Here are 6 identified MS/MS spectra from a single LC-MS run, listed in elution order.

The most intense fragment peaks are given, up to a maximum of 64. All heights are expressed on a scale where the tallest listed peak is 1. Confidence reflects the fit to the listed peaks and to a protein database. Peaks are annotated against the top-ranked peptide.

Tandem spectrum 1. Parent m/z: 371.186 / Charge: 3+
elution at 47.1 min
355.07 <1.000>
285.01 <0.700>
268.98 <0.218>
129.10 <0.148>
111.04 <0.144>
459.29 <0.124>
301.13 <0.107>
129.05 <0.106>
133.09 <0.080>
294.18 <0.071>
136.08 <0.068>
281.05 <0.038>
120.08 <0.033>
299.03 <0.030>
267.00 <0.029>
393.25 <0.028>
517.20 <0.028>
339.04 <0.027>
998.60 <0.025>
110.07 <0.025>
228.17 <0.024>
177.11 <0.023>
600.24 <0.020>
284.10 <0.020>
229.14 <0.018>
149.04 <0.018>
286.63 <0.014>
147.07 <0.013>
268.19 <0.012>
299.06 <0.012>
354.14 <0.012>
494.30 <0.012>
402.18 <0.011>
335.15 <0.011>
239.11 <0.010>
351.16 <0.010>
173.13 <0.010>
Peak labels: b2+ at 301.13, y2+ at 294.18, immonium Y at 136.08, immonium F at 120.08, y3+ at 393.25, b4+ at 517.20, immonium H at 110.07, b5-H2O+ at 600.24, y4+ at 494.30, b3+ at 402.18
Interpretation: YHTDTTVKF 0.90
Modifications: none
Theoretical neutral mass: 1110.5346 Da
Observed mass: 1110.536 Da

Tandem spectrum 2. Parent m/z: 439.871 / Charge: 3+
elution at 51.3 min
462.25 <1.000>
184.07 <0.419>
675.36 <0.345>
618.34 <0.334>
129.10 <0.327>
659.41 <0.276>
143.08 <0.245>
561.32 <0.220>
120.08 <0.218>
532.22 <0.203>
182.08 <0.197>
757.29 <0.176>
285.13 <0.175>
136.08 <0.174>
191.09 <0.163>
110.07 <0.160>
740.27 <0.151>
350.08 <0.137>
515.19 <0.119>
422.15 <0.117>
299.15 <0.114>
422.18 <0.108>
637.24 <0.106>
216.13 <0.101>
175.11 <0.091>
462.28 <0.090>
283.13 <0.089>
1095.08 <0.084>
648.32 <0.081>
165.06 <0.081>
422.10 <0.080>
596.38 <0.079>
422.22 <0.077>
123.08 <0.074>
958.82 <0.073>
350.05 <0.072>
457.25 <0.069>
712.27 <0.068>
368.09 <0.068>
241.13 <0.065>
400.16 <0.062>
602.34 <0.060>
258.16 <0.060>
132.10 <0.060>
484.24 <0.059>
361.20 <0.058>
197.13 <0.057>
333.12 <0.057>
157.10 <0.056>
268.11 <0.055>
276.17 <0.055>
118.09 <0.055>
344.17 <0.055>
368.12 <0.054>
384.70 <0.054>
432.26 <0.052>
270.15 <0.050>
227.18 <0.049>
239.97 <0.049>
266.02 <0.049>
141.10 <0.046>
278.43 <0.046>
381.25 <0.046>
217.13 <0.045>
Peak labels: y3+ at 462.25, y6+ at 675.36, y5+ at 618.34, y4+ at 561.32, immonium F at 120.08, b7+ at 757.29, b2+ at 285.13, immonium H at 110.07, b7-NH3+ at 740.27, b4+ at 515.19, b3+ at 400.16, y2+ at 361.20, y2-NH3+ at 344.17, HDD internal at 368.12
Interpretation: FHDDQGGVTRW 0.99
Modifications: none
Theoretical neutral mass: 1316.5898 Da
Species: Homo sapiens
Observed mass: 1316.591 Da

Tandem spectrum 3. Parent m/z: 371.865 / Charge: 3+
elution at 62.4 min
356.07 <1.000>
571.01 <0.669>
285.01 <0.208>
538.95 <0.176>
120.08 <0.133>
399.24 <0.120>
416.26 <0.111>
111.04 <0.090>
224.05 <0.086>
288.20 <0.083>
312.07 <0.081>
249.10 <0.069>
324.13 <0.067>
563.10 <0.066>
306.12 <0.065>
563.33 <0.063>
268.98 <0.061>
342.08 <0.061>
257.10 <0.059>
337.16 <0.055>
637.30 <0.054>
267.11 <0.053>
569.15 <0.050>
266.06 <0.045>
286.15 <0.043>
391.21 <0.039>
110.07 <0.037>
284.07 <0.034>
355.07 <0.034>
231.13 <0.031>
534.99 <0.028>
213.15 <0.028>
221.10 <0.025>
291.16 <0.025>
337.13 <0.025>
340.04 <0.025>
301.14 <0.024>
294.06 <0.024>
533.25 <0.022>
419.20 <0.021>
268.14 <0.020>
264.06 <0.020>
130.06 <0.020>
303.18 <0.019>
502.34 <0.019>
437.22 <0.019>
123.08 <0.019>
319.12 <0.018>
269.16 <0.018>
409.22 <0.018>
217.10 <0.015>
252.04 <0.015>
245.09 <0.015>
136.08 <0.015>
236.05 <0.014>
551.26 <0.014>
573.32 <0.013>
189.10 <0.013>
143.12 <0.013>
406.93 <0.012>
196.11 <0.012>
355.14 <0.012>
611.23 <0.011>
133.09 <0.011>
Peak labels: immonium F at 120.08, y3-NH3+ at 399.24, y3+ at 416.26, y2+ at 288.20, b2-H2O+ at 249.10, b3+ at 324.13, b3-H2O+ at 306.12, y4+ at 563.33, b2+ at 267.11, immonium H at 110.07, b5-H2O+ at 533.25, b4-H2O+ at 419.20, b4+ at 437.22, a4+ at 409.22, b5+ at 551.26
Interpretation: EHGLNFQRL 0.99
Modifications: none
Theoretical neutral mass: 1112.5727 Da
Species: Homo sapiens
Observed mass: 1112.573 Da

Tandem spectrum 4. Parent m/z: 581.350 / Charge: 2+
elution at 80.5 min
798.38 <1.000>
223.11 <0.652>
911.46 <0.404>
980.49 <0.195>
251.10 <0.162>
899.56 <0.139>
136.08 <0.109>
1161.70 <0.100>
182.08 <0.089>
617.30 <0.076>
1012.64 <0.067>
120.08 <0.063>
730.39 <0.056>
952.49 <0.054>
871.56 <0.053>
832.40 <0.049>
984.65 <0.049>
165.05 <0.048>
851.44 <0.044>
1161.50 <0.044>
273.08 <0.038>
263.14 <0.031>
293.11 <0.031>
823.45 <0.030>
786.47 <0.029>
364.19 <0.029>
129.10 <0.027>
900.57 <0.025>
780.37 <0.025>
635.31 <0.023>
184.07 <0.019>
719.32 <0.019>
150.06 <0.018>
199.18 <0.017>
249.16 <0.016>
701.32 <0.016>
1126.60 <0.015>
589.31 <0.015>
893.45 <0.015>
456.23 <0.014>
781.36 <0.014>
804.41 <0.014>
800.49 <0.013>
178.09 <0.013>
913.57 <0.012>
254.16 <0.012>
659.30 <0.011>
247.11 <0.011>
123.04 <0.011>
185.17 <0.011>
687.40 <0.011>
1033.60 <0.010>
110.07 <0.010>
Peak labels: b8+ at 899.56, precursor+ at 1161.70, b9+ at 1012.64, a8+ at 871.56, a9+ at 984.65, y2+ at 263.14, b7+ at 786.47, y1+ at 150.06, y7-NH3+ at 800.49, b6+ at 687.40, y9+ at 1033.60
Interpretation: KTDKTLVLLM 0.90
Modifications: none
Theoretical neutral mass: 1160.6839 Da
Species: Homo sapiens
Observed mass: 1160.685 Da
Likely co-fragmented peptide: SYLPRSFEY, 2+, precursor 581.28. Ions: y1+ at 182.08, b2+ at 251.10, b3+ at 364.19, y6+ at 798.38, b7+ at 851.44, y7+ at 911.46, b8+ at 980.49

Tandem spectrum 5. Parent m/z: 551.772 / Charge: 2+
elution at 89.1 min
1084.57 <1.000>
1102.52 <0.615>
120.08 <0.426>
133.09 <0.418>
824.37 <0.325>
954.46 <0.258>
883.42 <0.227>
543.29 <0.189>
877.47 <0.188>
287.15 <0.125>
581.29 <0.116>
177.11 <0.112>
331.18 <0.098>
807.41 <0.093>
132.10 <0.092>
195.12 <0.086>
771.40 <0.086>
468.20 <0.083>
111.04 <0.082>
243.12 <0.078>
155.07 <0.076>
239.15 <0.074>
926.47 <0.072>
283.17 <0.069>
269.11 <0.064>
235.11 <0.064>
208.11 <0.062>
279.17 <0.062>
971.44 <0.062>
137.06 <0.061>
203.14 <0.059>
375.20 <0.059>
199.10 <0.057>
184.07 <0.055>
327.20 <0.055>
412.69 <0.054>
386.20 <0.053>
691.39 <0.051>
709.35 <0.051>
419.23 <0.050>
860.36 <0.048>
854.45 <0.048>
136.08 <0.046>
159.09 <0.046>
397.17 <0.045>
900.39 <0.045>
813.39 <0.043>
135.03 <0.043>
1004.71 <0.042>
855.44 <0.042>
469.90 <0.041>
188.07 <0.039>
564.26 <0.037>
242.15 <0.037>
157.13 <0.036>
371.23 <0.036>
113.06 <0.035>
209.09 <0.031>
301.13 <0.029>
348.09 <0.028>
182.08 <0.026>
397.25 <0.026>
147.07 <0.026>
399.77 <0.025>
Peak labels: immonium F at 120.08, b7+ at 824.37, y8-NH3+ at 954.46, b5+ at 581.29, y1+ at 132.10, b4+ at 468.20, b2+ at 269.11, y2+ at 279.17, b8+ at 971.44, b7++ at 412.69, b6+ at 709.35, b3+ at 397.17, b5-NH3+ at 564.26
Interpretation: MHQALQDFL 0.99
Modifications: none
Theoretical neutral mass: 1101.5277 Da
Species: Homo sapiens
Observed mass: 1101.529 Da

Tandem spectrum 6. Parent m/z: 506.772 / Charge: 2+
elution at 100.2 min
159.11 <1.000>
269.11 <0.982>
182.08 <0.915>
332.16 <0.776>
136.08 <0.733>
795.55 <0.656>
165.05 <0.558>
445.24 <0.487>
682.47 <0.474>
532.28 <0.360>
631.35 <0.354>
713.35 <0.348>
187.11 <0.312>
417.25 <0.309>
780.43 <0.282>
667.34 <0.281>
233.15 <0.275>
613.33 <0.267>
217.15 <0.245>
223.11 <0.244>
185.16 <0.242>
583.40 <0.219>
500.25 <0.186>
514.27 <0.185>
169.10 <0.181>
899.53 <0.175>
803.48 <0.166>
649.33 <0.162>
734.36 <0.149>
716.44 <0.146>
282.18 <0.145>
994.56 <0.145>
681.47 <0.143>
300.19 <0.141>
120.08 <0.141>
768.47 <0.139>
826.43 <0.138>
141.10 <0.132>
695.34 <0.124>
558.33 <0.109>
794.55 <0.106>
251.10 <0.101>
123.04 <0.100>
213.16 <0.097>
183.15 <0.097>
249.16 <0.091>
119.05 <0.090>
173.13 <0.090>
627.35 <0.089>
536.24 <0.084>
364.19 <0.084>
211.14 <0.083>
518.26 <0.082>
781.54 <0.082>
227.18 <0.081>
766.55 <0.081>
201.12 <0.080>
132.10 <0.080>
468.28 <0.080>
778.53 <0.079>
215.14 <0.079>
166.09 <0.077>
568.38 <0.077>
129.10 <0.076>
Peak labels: a2+ at 159.11, y2+ at 269.11, y1+ at 182.08, PAY internal at 332.16, immonium Y at 136.08, LPAY internal at 445.24, PAYLS internal at 532.28, b6+ at 631.35, y6+ at 713.35, b2+ at 187.11, b6-H2O+ at 613.33, b2-H2O+ at 169.10, b3-H2O+ at 282.18, b3+ at 300.19, y7+ at 826.43, y6-H2O+ at 695.34, y2-H2O+ at 251.10, y3-H2O+ at 364.19, b5+ at 468.28
Interpretation: SVLPAYLSY 0.99
Modifications: none
Theoretical neutral mass: 1011.5277 Da
Species: Homo sapiens
Observed mass: 1011.529 Da

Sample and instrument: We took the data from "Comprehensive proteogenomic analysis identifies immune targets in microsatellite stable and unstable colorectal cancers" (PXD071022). Sample: Homo sapiens. HLA class I immunopeptidomics of primary colorectal tumours was combined with matched RNA-seq. The aim was to find tumour-associated and aberrantly expressed tumour-specific antigens, and to test whether microsatellite-stable tumours are antigen poor compared with microsatellite-unstable ones. Each tumour gave one immunoprecipitation, injected twice. Experimental condition: material: primary tumor tissue (colon); clinical group: colorectal adenocarcinoma; extract: HLA class I peptides (W6/32 immunoprecipitation). The peptides under study were measured in the absence of a protease digestion step. Recorded on Orbitrap Ascend.